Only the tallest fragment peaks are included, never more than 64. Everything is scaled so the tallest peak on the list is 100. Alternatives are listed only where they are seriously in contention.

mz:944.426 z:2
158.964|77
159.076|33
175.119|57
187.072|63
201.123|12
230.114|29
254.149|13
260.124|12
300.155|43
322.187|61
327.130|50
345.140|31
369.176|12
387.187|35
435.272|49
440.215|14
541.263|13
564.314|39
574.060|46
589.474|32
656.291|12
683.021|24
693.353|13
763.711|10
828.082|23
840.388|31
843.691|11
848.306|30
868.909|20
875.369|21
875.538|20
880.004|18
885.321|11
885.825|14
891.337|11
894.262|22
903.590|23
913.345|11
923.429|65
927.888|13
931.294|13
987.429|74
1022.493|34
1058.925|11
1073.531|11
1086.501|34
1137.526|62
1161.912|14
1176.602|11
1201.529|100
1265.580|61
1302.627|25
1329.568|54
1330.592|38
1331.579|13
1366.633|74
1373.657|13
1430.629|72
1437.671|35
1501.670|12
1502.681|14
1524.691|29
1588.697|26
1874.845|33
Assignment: GEISATQDVM[+15.9949]M[+15.9949]EEIFR
Confidence: secure
Molecular formula: C78H126N20O30S2; Explained intensity: 68%; Backbone bonds with an ion: 14 of 15; Order not fixed by the main ion series: G1-E2
Peaks accounted for: 159.076 [a2], 175.119 [y1], 187.072 [b2], 201.123 [internal IS], 230.114 [internal TQ], 260.124 [internal SAT], 300.155 [b3], 322.187 [y2], 327.130 [internal TQD-H2O], 345.140 [internal TQD], 369.176 [b4-H2O], 387.187 [b4], 435.272 [y3], 440.215 [b5-H2O], 541.263 [b6-H2O], 564.314 [y4], 656.291 [y10-H2O^2], 693.353 [y5], 840.388 [y6], 923.429 [y7-CH4SO], 987.429 [y7], 1022.493 [y8-CH4SO], 1086.501 [y8], 1137.526 [y9-CH4SO], 1201.529 [y9], 1265.580 [y10-CH4SO], 1329.568 [y10], 1366.633 [y11-CH4SO], 1430.629 [y11], 1437.671 [y12-CH4SO], 1501.670 [y12], 1502.681 [y12+i], 1524.691 [y13-CH4SO], 1588.697 [y13]

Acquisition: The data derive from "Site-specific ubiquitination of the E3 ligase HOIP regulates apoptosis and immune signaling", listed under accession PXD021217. Taxon: Homo sapiens. Recorded for this sample: strain: HEK293T; material: cells; extract: GST-linear TUBE pulldown, in-gel tryptic digest. Proteolytic enzyme: trypsin. Which instrument and fragmentation? Q Exactive and HCD.